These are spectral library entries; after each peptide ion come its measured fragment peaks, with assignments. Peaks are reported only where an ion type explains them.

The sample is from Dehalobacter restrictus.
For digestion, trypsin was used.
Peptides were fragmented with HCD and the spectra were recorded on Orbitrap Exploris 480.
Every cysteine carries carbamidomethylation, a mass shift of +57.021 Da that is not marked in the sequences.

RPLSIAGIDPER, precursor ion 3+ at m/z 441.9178
112.087 (Intensität 2) <Imm-R-NH3>
129.066 (Intensität 3) <int(AG)>
143.118 (Intensität 17) <int(GI-CO)>
157.108 (Intensität 3) <y1-H2O>
157.134 (Intensität 2) <int(IA-CO)>
158.092 (Intensität 4) <y1-NH3>
171.113 (Intensität 5) <int(GI)>
173.129 (Intensität 3) <int(LS-CO)>
175.119 (Intensität 31) <y1>
183.113 (Intensität 2) <int(LS-H2O)>
183.149 (Intensität 2) <int(PL-CO)>
185.092 (Intensität 2) <int(DP-CO)>
185.129 (Intensität 2) <int(IA)>
199.108 (Intensität 7) <int(PE-CO)>
201.111 (Intensität 7) <y3(2+)>
201.124 (Intensität 4) <int(LS)>
211.145 (Intensität 2) <int(PL)>
213.087 (Intensität 2) <int(DP)>
227.103 (Intensität 10) <int(PE)>
229.119 (Intensität 4) <int(ID)>
237.135 (Intensität 2) <b2-NH3>
242.151 (Intensität 2) <int(IAG)>
254.163 (Intensität 2) <b2>
258.625 (Intensität 2) <y4(2+)>
286.141 (Intensität 2) <int(GID)>
304.162 (Intensität 3) <y2>
319.704 (Intensität 2) <b6(2+)>
350.218 (Intensität 6) <b3-NH3>
357.177 (Intensität 2) <int(AGID)>
367.245 (Intensität 3) <b3>
383.204 (Intensität 3) <y3-H2O>
384.187 (Intensität 7) <y3-NH3>
401.214 (Intensität 100) <y3>
426.283 (Intensität 5) <a4>
436.266 (Intensität 13) <b4-H2O>
454.277 (Intensität 36) <b4>
499.214 (Intensität 3) <y4-NH3>
516.241 (Intensität 30) <y4>
539.366 (Intensität 25) <a5>
549.352 (Intensität 2) <b5-H2O>
567.361 (Intensität 38) <b5>
610.404 (Intensität 9) <a6>
629.325 (Intensität 5) <y5>
638.400 (Intensität 11) <b6>
667.424 (Intensität 8) <a7>
677.411 (Intensität 2) <b7-H2O>
678.398 (Intensität 2) <b7-NH3>
686.346 (Intensität 28) <y6>
695.419 (Intensität 48) <b7>
757.383 (Intensität 14) <y7>
Assignment confidence: confident, 99%

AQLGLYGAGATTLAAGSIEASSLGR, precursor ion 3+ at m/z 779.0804
129.066 (Intensität 4) <int(GA)>
136.076 (Intensität 20) <Imm-Y>
143.081 (Intensität 4) <int(AA)>
143.118 (Intensität 11) <int(LG-CO)>
157.134 (Intensität 4) <int(LA-CO)>
171.113 (Intensität 11) <int(LG)>
173.128 (Intensität 9) <int(SI-CO)>
175.119 (Intensität 12) <y1>
183.076 (Intensität 15) <b2-NH3>
185.128 (Intensität 7) <int(LA)>
187.144 (Intensität 4) <int(TL-CO)>
200.103 (Intensität 64) <b2>
201.123 (Intensität 13) <int(SI)>
215.139 (Intensität 6) <int(TL)>
216.098 (Intensität 4) <int(AGS)>
232.141 (Intensität 11) <y2>
242.150 (Intensität 8) <int(QL)>
243.134 (Intensität 7) <int(IE)>
256.166 (Intensität 6) <int(LAA)>
257.125 (Intensität 5) <int(GAGA)>
284.197 (Intensität 6) <int(LGL)>
313.187 (Intensität 15) <b3>
314.170 (Intensität 4) <int(IEA)>
345.225 (Intensität 6) <y3>
353.182 (Intensität 4) <b4-NH3>
370.209 (Intensität 11) <b4>
387.186 (Intensität 4) <int(GSIE)>
432.257 (Intensität 17) <y4>
455.298 (Intensität 8) <a5>
466.268 (Intensität 5) <b5-NH3>
483.293 (Intensität 18) <b5>
519.290 (Intensität 28) <y5>
590.327 (Intensität 50) <y6>
646.357 (Intensität 13) <b6>
701.359 (Intensität 8) <y7-H2O>
703.379 (Intensität 5) <b7>
719.368 (Intensität 88) <y7>
774.418 (Intensität 8) <b8>
831.437 (Intensität 7) <b9>
832.451 (Intensität 33) <y8>
901.474 (Intensität 4) <y9-H2O>
902.473 (Intensität 11) <b10>
919.484 (Intensität 33) <y9>
958.495 (Intensität 10) <y10-H2O>
976.505 (Intensität 100) <y10>
985.512 (Intensität 5) <b11-H2O>
1003.520 (Intensität 7) <b11>
1029.533 (Intensität 10) <y11-H2O>
1047.542 (Intensität 57) <y11>
1086.557 (Intensität 20) <b12-H2O>
1100.570 (Intensität 8) <y12-H2O>
1104.571 (Intensität 11) <b12>
1118.580 (Intensität 49) <y12>
1199.642 (Intensität 4) <b13-H2O>
1217.656 (Intensität 4) <b13>
1231.664 (Intensität 10) <y13>
1332.711 (Intensität 6) <y14>
1433.750 (Intensität 4) <y15>
Assignment confidence: confident, 99%

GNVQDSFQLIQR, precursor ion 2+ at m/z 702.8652
120.081 (Intensität 8) <Imm-F>
144.077 (Intensität 3) <a2>
155.045 (Intensität 16) <b2-NH3>
172.072 (Intensität 91) <b2>
175.119 (Intensität 23) <y1>
186.124 (Intensität 3) <int(NV-CO)>
214.119 (Intensität 2) <int(NV)>
228.134 (Intensität 15) <int(VQ)>
235.108 (Intensität 1) <int(SF)>
242.151 (Intensität 2) <int(QL)>
243.146 (Intensität 9) <a3>
244.093 (Intensität 6) <int(QD)>
253.130 (Intensität 2) <b3-H2O>
254.114 (Intensität 9) <b3-NH3>
271.141 (Intensität 27) <b3>
276.135 (Intensität 2) <int(FQ)>
285.167 (Intensität 1) <y2-H2O>
286.152 (Intensität 6) <y2-NH3>
303.178 (Intensität 29) <y2>
313.114 (Intensität 2) <int(QDS-H2O)>
331.125 (Intensität 2) <int(QDS)>
343.161 (Intensität 6) <int(VQD)>
363.166 (Intensität 2) <int(SFQ)>
382.172 (Intensität 4) <b4-NH3>
399.199 (Intensität 2) <b4>
399.234 (Intensität 2) <y3-NH3>
416.262 (Intensität 27) <y3>
476.251 (Intensität 2) <int(SFQL)>
478.194 (Intensität 4) <int(QDSF)>
497.200 (Intensität 3) <b5-NH3>
512.318 (Intensität 1) <y4-NH3>
514.223 (Intensität 2) <b5>
529.345 (Intensität 28) <y4>
558.793 (Intensität 15) <y9-H2O(2+)>
584.230 (Intensität 2) <b6-NH3>
640.378 (Intensität 6) <y5-NH3>
657.404 (Intensität 29) <y5>
731.300 (Intensität 1) <b7-NH3>
804.472 (Intensität 30) <y6>
873.492 (Intensität 1) <y7-H2O>
874.484 (Intensität 3) <y7-NH3>
891.504 (Intensität 63) <y7>
988.521 (Intensität 6) <y8-H2O>
989.513 (Intensität 6) <y8-NH3>
1006.531 (Intensität 100) <y8>
1116.579 (Intensität 7) <y9-H2O>
1117.565 (Intensität 24) <y9-NH3>
1134.589 (Intensität 62) <y9>
1233.659 (Intensität 6) <y10>
Assignment confidence: confident, 99%

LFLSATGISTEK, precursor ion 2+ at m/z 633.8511
120.081 (Intensität 76) <Imm-F>
129.102 (Intensität 19) <y1-H2O>
130.086 (Intensität 9) <y1-NH3>
143.118 (Intensität 10) <int(GI-CO)>
147.113 (Intensität 18) <y1>
155.082 (Intensität 4) <int(AT-H2O)>
171.113 (Intensität 4) <int(GI)>
173.092 (Intensität 5) <int(AT)>
173.128 (Intensität 6) <int(LS-CO)>
183.113 (Intensität 3) <int(LS-H2O)>
201.123 (Intensität 10) <int(LS)>
233.165 (Intensität 100) <a2>
254.150 (Intensität 6) <int(LSA-H2O)>
258.146 (Intensität 4) <y2-H2O>
261.160 (Intensität 64) <b2>
272.159 (Intensität 3) <int(LSA)>
276.155 (Intensität 4) <y2>
343.198 (Intensität 4) <int(ATGI)>
374.242 (Intensität 5) <b3>
377.203 (Intensität 9) <y3>
464.235 (Intensität 25) <y4>
577.320 (Intensität 5) <y5>
735.388 (Intensität 25) <y7>
806.425 (Intensität 23) <y8>
875.446 (Intensität 7) <y9-H2O>
893.457 (Intensität 62) <y9>
988.533 (Intensität 7) <y10-H2O>
1006.541 (Intensität 53) <y10>
1153.610 (Intensität 7) <y11>
Assignment confidence: confident, 99%

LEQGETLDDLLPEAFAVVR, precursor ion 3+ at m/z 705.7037
120.081 (Intensität 14) <Imm-F>
175.119 (Intensität 12) <y1>
183.149 (Intensität 3) <int(LP-CO)>
187.071 (Intensität 2) <int(GE)>
199.108 (Intensität 11) <int(PE-CO)>
201.124 (Intensität 4) <int(LD-CO)>
211.144 (Intensität 2) <int(LP)>
215.140 (Intensität 5) <a2>
219.113 (Intensität 2) <int(AF)>
227.103 (Intensität 14) <int(PE)>
229.119 (Intensität 3) <int(LD)>
243.134 (Intensität 5) <b2>
298.140 (Intensität 9) <int(PEA)>
315.130 (Intensität 4) <int(EQG)>
343.198 (Intensität 3) <a3>
344.145 (Intensität 4) <int(LDD)>
371.192 (Intensität 3) <b3>
373.255 (Intensität 2) <y3>
435.746 (Intensität 2) <y8-H2O(2+)>
444.293 (Intensität 6) <y4>
444.751 (Intensität 33) <y8(2+)>
445.196 (Intensität 2) <int(TLDD)>
516.242 (Intensität 2) <int(PEAFA)>
529.260 (Intensität 2) <a5>
557.255 (Intensität 4) <b5>
591.362 (Intensität 12) <y5>
615.314 (Intensität 4) <int(PEAFAV)>
640.295 (Intensität 4) <b6-H2O>
658.303 (Intensität 6) <b6>
662.399 (Intensität 32) <y6>
753.378 (Intensität 2) <b7-H2O>
771.389 (Intensität 3) <b7>
791.440 (Intensität 18) <y7>
886.415 (Intensität 3) <b8>
888.493 (Intensität 100) <y8>
983.433 (Intensität 4) <b9-H2O>
1001.443 (Intensität 18) <b9>
1001.577 (Intensität 6) <y9>
1096.511 (Intensität 3) <b10-H2O>
1114.524 (Intensität 4) <b10>
Assignment confidence: confident, 99%